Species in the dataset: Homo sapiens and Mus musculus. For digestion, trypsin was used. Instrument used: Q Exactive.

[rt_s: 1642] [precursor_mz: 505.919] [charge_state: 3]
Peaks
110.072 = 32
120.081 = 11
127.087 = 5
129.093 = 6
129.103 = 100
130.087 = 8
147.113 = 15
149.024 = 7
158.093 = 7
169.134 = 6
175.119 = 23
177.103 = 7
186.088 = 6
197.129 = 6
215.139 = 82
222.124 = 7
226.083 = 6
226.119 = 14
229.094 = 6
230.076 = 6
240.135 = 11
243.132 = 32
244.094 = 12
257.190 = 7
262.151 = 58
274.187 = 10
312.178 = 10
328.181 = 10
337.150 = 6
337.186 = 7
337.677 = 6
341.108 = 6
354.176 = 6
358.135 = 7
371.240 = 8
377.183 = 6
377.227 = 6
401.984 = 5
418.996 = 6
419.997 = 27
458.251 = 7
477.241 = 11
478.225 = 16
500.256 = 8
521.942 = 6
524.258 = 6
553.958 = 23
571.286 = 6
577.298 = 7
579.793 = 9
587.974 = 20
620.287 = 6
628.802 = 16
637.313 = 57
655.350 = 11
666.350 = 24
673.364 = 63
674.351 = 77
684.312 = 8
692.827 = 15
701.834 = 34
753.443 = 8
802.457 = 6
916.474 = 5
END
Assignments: y1 +R at 175.119 | y2 +S at 262.151 | y3 +N(+0.98) at 377.183 | y4 +T at 478.225 | y5 +V at 577.298 | y6 +P at 674.351 | y6^2+ at 337.677 | y7 +K at 802.457 | y8 +N at 916.474 | y11^2+ +NNE at 637.313 | y12^2+ +E at 701.834 | b2 +LE at 243.132 | y1-17 at 158.093 | y10-18^2+ at 571.286 | y11-17^2+ at 628.802 | y12-18^2+ at 692.827 | a2 at 215.139 | int PV-28 at 169.134 | int PV at 197.129 | int EN-18 at 226.083 | int NN at 229.094 | int EN at 244.094 | int ENN at 358.135
Interpretation: LENNENKPVTN(+0.98)SR - 0.90
Modified residues: deamidation on N11 | Monoisotopic mass: 1514.7325 Da | Intensity explained: 47% | Residues whose order the peaks leave open: N3-E5